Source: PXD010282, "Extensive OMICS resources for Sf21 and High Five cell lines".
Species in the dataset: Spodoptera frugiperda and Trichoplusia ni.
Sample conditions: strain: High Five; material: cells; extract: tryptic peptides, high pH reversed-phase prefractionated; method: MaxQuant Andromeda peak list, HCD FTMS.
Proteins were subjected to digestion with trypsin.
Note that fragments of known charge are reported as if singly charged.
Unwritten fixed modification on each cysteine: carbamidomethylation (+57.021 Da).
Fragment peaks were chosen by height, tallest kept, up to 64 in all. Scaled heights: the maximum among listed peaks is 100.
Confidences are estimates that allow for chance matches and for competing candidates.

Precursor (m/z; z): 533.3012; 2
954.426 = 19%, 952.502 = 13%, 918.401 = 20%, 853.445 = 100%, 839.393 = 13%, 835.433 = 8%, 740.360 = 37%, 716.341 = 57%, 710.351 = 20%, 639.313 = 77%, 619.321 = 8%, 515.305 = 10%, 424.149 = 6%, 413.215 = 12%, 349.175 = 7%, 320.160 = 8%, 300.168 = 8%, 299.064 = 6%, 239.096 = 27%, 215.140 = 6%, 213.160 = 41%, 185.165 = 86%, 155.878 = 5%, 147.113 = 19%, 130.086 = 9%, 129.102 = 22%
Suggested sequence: IVLTPEHEK
Confidence in the match: confident, 99%
Competing matches: n/a
PTMs: none | Monoisotopic mass: 1064.5866 Da | Explained intensity: 66% | Bond coverage: 5 of 8 | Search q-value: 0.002 | Stretches of unproven order: I1-V2, P5-E6, H7-E8
Peak assignments: 147.11 -> y_1; 413.22 -> y_3; 639.31 -> y_5; 320.16 -> y_5(2+); 740.36 -> y_6; 853.45 -> y_7; 213.16 -> b_2; 129.10 -> y_1-H2O; 130.09 -> y_1-NH3; 835.43 -> y_7-H2O; 185.17 -> a_2; 215.14 -> int. LT